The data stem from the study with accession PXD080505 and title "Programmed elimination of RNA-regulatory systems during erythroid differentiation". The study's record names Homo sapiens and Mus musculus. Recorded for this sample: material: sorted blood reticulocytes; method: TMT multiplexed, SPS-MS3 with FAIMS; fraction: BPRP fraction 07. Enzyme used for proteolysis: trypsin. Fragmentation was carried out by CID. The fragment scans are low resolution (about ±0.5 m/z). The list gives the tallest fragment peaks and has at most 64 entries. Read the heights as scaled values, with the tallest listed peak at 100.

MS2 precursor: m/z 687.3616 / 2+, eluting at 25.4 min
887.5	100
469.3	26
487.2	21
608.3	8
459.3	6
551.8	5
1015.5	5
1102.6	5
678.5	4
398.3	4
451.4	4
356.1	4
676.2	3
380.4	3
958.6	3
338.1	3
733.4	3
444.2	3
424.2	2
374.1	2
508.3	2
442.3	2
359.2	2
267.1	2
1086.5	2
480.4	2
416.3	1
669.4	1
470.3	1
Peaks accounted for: y9 = 887.5; b6-H2O = 469.3; b6 = 487.2; y13²⁺ = 608.3; a6 = 459.3; y12²⁺ = 551.8; y11 = 1015.5; y12 = 1102.6; prec-H2O²⁺ = 678.5; b5-H2O = 398.3; y3 = 451.4; y6 = 676.2; y10 = 958.6; y7 = 733.4; y9²⁺ = 444.2; y4 = 508.3; b4 = 359.2; b13 = 1086.5; b6-H2O isotope = 470.3
Putative IDs:
1. SALSGAPGGPAGYLR [99%]
Formula: C60H96N18O19
Precursor error: -0.9 ppm
Share of listed intensity explained: 90%
Source protein: Pyruvate kinase PKLR (Pklr, P53657)
Position in protein: 26-40
Protein's organism: Mus musculus